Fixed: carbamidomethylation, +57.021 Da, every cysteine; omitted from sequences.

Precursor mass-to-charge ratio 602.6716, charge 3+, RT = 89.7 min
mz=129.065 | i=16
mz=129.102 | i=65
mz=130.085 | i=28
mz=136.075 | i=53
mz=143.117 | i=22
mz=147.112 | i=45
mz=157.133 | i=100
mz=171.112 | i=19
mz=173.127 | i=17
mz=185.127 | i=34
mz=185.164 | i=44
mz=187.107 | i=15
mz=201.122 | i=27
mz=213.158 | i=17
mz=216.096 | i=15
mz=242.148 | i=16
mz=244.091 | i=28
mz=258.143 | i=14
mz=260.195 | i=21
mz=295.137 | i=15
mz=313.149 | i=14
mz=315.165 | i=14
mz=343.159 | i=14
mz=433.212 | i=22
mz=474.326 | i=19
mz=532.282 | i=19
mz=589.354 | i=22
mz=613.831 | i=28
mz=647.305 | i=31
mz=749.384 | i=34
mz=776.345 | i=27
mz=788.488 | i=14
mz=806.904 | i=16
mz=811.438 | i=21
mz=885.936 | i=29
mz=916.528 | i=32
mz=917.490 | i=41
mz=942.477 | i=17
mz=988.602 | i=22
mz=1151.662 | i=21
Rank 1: ALGADVQYSIAKN[Deamidated]TLLK (secure, 98%)
Modifications: deamidation on N13; Chemical formula: C81H136N20O26; Mass error: -0.3 ppm; Explained intensity: 50%; Backbone bonds with an ion: 9 of 16; Neutral mass: 1804.993 Da
Matched peaks:
mz=129.065 | i=16 | assignment=?
mz=129.102 | i=65 | assignment=y1-H2O
mz=130.085 | i=28 | assignment=y1-NH3
mz=136.075 | i=53 | assignment=imm(Y)
mz=143.117 | i=22 | assignment=?
mz=147.112 | i=45 | assignment=y1
mz=157.133 | i=100 | assignment=a2
mz=171.112 | i=19 | assignment=?
mz=173.127 | i=17 | assignment=?
mz=185.127 | i=34 | assignment=b2
mz=185.164 | i=44 | assignment=?
mz=187.107 | i=15 | assignment=?
mz=201.122 | i=27 | assignment=?
mz=213.158 | i=17 | assignment=?
mz=216.096 | i=15 | assignment=?
mz=242.148 | i=16 | assignment=b3
mz=244.091 | i=28 | assignment=int. GAD
mz=258.143 | i=14 | assignment=?
mz=260.195 | i=21 | assignment=y2
mz=295.137 | i=15 | assignment=?
mz=313.149 | i=14 | assignment=?
mz=315.165 | i=14 | assignment=int. AKN[Deamidated]
mz=343.159 | i=14 | assignment=int. DVQ
mz=433.212 | i=22 | assignment=?
mz=474.326 | i=19 | assignment=y4
mz=532.282 | i=19 | assignment=?
mz=589.354 | i=22 | assignment=y5
mz=613.831 | i=28 | assignment=?
mz=647.305 | i=31 | assignment=?
mz=749.384 | i=34 | assignment=?
mz=776.345 | i=27 | assignment=?
mz=788.488 | i=14 | assignment=y7
mz=806.904 | i=16 | assignment=?
mz=811.438 | i=21 | assignment=y15^2
mz=885.936 | i=29 | assignment=?
mz=916.528 | i=32 | assignment=?
mz=917.490 | i=41 | assignment=?
mz=942.477 | i=17 | assignment=?
mz=988.602 | i=22 | assignment=y9
mz=1151.662 | i=21 | assignment=y10

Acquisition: enzyme=trypsin. Acquisition: HCD on Q Exactive Plus.